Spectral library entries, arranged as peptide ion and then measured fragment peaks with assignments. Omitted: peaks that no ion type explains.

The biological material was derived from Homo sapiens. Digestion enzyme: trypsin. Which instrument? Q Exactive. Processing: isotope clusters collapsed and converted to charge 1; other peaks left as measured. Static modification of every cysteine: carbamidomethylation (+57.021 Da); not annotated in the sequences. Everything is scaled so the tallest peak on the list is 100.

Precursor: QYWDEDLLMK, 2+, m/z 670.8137
101.071 13 a(1)
104.053 8 Imm-M
129.102 20 y(1)-H2O
130.086 22 y(1)-NH3
136.076 24 Imm-Y
147.112 40 y(1)
159.092 100 Imm-W
264.134 39 a(2)
274.118 17 b(2)-H2O
278.153 26 y(2)
292.128 5 b(2)
360.104 7 internal-DED
391.239 8 y(3)
473.188 6 internal-DEDL
619.348 7 y(5)
748.391 7 y(6)
819.289 6 b(6)-H2O
863.414 8 y(7)
1049.502 8 y(8)
Posterior probability: 99%

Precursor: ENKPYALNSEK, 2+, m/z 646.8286
101.108 1 Imm-K
102.055 9 a(1)
129.102 100 y(1)-H2O
130.086 6 y(1)-NH3
136.076 1 Imm-Y
147.113 10 y(1)
216.098 2 a(2)
226.083 7 b(2)-H2O
227.066 1 b(2)-NH3
233.129 3 internal-PY-CO
243.145 7 internal-NK
244.092 4 b(2)
258.144 3 y(2)-H2O
261.123 4 internal-PY
276.156 2 y(2)
332.160 7 internal-PYA
354.175 5 b(3)-H2O
355.163 3 b(3)-NH3
363.186 5 y(3)
445.242 1 internal-PYAL
461.238 7 y(8)++
477.231 9 y(4)
516.775 2 y(9)-NH3++
559.288 3 internal-PYALN
590.315 8 y(5)
614.294 1 b(5)-H2O
661.352 12 y(6)
685.324 2 b(6)-H2O
798.406 1 b(7)-H2O
824.420 9 y(7)
904.445 5 y(8)-NH3
921.466 83 y(8)
1049.562 13 y(9)
1292.650 11 precursor
Posterior probability: 99%